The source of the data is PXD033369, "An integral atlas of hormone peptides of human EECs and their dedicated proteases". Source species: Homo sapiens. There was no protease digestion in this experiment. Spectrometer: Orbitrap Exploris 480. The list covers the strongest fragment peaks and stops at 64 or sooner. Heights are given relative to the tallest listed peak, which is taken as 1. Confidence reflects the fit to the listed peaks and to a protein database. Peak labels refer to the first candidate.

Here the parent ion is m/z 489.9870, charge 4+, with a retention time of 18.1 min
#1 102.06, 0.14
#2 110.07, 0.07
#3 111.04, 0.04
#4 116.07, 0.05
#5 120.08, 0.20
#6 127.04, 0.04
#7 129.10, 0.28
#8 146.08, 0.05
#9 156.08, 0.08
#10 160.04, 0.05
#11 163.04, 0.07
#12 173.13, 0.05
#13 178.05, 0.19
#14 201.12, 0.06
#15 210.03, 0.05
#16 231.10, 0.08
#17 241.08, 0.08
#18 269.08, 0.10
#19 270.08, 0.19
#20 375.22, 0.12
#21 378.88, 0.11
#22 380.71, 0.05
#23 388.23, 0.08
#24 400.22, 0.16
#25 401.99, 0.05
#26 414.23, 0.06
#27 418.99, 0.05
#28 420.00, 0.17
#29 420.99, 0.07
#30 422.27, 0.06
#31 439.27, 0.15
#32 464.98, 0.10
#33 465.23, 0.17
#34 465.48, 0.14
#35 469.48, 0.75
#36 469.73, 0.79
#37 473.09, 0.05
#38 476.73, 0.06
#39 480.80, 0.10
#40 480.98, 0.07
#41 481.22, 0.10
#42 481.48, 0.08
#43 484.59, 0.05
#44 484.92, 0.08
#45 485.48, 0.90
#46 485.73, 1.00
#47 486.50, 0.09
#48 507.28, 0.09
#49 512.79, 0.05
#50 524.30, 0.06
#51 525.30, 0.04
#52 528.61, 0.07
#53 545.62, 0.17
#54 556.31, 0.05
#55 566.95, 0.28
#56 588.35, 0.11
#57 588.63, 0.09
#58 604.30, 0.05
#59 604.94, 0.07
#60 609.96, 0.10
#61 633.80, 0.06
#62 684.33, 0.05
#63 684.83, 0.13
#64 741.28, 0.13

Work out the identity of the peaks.
102.06	a1
120.08	imm. F
231.10	a2
241.08	b2-H2O
375.22	y6++
400.22	y10+++
439.27	y7++
480.80	y8-CH4SO++
485.48	parent-H2O++++
485.73	parent-NH3++++
512.79	y8++
528.61	y13+++
556.31	y9++
566.95	y14+++
609.96	y15+++
741.28	b6-H2O

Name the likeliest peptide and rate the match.
EEDNRDSSM(ox)KLSFRAR
Match probability: 99%
Other candidates: -

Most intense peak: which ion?
What appears at m/z 485.73 is parent-NH3++++, namely the whole peptide after loss of ammonia.

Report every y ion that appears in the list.
y6, y7, y8, y9, y10, y13, y14 and y15.